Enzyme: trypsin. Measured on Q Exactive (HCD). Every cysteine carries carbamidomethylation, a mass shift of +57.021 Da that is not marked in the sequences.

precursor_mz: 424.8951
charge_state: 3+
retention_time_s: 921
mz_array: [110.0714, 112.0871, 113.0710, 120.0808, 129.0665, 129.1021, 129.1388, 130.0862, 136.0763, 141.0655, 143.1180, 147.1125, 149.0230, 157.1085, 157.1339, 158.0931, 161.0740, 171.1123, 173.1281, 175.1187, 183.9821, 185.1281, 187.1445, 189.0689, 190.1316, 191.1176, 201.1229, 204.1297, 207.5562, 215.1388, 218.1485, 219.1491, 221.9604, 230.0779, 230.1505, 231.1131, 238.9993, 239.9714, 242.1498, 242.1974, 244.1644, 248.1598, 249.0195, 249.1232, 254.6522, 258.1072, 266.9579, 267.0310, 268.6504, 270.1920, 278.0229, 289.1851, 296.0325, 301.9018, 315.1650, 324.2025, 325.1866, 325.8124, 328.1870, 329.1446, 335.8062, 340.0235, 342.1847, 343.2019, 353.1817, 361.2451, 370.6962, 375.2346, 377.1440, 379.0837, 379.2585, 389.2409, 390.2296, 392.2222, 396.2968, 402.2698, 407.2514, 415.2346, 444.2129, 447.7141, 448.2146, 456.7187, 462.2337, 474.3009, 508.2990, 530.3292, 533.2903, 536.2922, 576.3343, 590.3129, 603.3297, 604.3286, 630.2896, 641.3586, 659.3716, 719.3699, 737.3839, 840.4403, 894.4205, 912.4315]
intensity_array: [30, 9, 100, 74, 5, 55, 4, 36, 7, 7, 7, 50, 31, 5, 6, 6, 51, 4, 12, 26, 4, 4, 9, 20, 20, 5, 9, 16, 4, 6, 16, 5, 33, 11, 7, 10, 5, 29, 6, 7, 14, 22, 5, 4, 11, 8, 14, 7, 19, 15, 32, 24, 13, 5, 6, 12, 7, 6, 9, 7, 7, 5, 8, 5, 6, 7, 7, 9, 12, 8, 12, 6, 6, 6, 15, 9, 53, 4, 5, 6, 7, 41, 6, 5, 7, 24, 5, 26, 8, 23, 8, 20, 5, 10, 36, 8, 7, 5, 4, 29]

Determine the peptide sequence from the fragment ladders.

The precursor ion at m/z 424.8951 carries charge 3+, so its neutral mass is 1271.663 Da.

From the C-terminus, the y series, with water plus one proton (19.018) as its origin:
y1 147.1125: +128.0947 = K
y2 248.1598: +101.0473 = T
y3 361.2451: +113.0853 = L/I
y5 533.2903: +172.0452 = a gap that may be D + G (this step gives no order)
y6 590.3129: +57.0226 = G
y7 737.3839: +147.0710 = F
End of the y ladder to MH+: 535.29 = a stretch that the mass alone does not identify

Starting from a proton (1.007), the b series reads from the N-terminus:
b2 270.1920: +269.1847 = a gap that may be L/I + R (this step gives no order)
b3 407.2514: +137.0594 = H
b4 536.2922: +129.0408 = E
b? 912.4315: +376.1393 = a stretch that the mass alone does not identify
Going from the last b ion to the whole peptide (MH+ minus water): 342.23 = a stretch that the mass alone does not identify

That gives [269.1847]HEFG[172.0452]LTK; these steps do not settle the rest. Read L as L or I.

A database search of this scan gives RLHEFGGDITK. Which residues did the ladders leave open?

RL weighs 269.185, for the gap of 269.1847.
GD weighs 172.048, for the gap of 172.0452.
The peptide's calculated mass is 1271.662 Da.

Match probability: 0.99
Identified fragments: 120.0808 immonium F; 129.1021 y1-H2O; 407.2514 b3; 147.1125 y1; 456.7187 b8 2+; 130.0862 y1-NH3; 110.0714 immonium H; 912.4315 b8; 536.2922 b4; 590.3129 y6; 248.1598 y2; 268.6504 b4 2+; 204.1297 b3 2+; 270.1920 b2; 377.1440 internal FGGD; 379.2585 a3; 230.0779 internal GGD; 112.0871 immonium R-NH3; 719.3699 y7-H2O; 342.1847 b5 2+; 230.1505 y2-H2O; 737.3839 y7; 508.2990 a4; 448.2146 b8-H2O 2+ 13C; 242.1974 a2; 370.6962 b6 2+; 361.2451 y3; 447.7141 b8-H2O 2+; 389.2409 b3-H2O; 390.2296 b3-NH3; 533.2903 y5; 894.4205 b8-H2O